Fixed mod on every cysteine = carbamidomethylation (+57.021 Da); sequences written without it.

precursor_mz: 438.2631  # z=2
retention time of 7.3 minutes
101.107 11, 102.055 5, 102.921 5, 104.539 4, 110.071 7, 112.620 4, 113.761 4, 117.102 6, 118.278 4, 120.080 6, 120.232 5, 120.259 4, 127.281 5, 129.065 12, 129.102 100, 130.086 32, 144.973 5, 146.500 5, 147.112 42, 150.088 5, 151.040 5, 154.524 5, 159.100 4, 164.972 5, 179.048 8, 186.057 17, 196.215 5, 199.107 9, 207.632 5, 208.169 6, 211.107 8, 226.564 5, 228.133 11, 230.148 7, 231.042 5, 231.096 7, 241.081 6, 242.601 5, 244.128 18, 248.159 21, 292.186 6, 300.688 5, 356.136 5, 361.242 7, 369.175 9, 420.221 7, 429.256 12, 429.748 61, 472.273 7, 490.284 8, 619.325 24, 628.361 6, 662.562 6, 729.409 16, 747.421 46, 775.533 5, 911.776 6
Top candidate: KKEELTK (near certain, 99%)
Modified residues: none; Formula: C38H70N10O13; Precursor neutral mass: 874.512 Da; Residues whose order the peaks leave open: none
Explained peaks: 101.107 a1; 102.055 immonium E; 129.102 y1-H2O; 130.086 y1-NH3; 147.112 y1; 230.148 y2-H2O; 248.159 y2; 361.242 y3; 429.256 prec-H2O^2; 429.748 prec-NH3^2; 472.273 y4-H2O; 490.284 y4; 619.325 y5; 628.361 b5; 729.409 b6; 747.421 y6

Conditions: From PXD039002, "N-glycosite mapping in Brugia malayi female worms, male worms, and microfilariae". Organism(s): Brugia malayi. The sample: material: whole worms; time: adult male; treatment: PNGase F deglycosylation in 18O water; extract: total tryptic peptides (no enrichment). Proteins were proteolysed with trypsin. Spectra were acquired on Q Exactive.